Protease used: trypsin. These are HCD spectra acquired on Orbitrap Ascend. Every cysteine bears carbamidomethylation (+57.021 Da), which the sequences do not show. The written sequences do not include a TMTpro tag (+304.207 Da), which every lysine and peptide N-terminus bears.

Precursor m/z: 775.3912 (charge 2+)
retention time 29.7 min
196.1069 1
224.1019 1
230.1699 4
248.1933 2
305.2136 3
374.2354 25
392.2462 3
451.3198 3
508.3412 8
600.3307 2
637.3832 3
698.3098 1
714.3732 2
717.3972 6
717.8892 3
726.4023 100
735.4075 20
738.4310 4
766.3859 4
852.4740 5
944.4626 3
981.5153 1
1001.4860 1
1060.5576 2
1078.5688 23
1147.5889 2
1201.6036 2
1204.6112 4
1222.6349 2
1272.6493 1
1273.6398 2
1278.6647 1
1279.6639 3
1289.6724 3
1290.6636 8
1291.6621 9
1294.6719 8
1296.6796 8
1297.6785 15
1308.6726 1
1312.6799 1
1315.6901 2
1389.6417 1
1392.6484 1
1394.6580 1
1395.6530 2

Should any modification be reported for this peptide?
Yes. Present: phosphorylation on S1.

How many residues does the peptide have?
Residues: 8.

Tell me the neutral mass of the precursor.
1548.768 Da; that is (m/z − 1.00728) times 2.

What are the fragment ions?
[(726.4023, "prec-H3PO4 2+"), (1078.5688, "y7"), (508.3412, "y2"), (852.4740, "y5"), (766.3859, "prec-H2O 2+"), (738.4310, "y4"), (944.4626, "b6-H3PO4"), (305.2136, "cleaved tag"), (637.3832, "y3"), (451.3198, "y1"), (600.3307, "b3-H3PO4"), (1060.5576, "y7-H2O"), (714.3732, "b4-H3PO4"), (698.3098, "b3"), (981.5153, "y6"), (1001.4860, "b7-H3PO4")]

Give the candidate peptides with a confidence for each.
S[Phospho]PENTEGK (firm, 99%)

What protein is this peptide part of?
High mobility group nucleosome-binding domain-containing protein 3 (HMGN3, Q15651), residues 6 to 13.

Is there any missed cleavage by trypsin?
None present.

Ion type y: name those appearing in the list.
y1, y2, y3, y4, y5, y6 and y7.

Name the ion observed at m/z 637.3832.
mz=637.3832; ion=y3; description=the last 3 residues (EGK), charge 1+